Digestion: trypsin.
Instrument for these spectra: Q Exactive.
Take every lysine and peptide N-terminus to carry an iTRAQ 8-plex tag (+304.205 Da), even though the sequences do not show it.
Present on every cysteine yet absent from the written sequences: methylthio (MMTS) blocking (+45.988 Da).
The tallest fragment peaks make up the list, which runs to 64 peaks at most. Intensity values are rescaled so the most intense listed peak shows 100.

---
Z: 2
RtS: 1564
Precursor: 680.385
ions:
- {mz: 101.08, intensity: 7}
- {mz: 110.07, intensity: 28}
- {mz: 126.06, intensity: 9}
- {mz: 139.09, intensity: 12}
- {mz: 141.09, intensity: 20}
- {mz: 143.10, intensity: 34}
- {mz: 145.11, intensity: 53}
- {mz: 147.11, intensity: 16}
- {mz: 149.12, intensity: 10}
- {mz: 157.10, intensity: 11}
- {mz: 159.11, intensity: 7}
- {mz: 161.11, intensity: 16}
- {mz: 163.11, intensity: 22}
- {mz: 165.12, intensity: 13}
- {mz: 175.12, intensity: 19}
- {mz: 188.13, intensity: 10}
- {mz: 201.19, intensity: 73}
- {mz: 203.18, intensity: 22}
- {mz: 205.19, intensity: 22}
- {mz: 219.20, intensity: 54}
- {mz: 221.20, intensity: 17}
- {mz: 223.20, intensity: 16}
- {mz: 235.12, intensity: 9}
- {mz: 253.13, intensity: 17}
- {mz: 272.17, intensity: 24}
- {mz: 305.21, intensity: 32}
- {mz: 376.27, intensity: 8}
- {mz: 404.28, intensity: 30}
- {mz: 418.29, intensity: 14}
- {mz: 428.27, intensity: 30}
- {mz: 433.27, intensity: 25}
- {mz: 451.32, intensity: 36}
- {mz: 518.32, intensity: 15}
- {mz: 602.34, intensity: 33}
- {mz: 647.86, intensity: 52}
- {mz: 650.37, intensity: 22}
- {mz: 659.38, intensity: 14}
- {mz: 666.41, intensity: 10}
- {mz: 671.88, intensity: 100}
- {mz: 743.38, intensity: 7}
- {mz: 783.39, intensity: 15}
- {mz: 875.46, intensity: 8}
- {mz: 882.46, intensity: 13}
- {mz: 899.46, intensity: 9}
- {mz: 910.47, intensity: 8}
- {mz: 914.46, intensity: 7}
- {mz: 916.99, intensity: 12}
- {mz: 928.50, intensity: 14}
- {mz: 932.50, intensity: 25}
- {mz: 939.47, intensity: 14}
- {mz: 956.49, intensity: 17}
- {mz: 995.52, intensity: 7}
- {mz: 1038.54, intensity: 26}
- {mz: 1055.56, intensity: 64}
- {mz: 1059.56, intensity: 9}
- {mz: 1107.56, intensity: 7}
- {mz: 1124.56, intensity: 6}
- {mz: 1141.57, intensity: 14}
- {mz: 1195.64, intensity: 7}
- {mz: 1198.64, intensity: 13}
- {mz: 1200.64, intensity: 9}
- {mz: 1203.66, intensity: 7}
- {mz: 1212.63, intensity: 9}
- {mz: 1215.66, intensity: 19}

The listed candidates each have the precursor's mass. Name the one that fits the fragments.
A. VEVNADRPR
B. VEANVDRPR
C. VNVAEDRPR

VNVAEDRPR, labeled C.

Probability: 0.99
Fragment assignments: 175.12 = y1; 272.17 = y2; 428.27 = y3; 743.38 = y6; 956.49 = y8; 404.28 = b1; 518.32 = b2; 932.50 = b6; 939.47 = y8-NH3; 671.88 = p-NH3^2; 305.21 = whole tag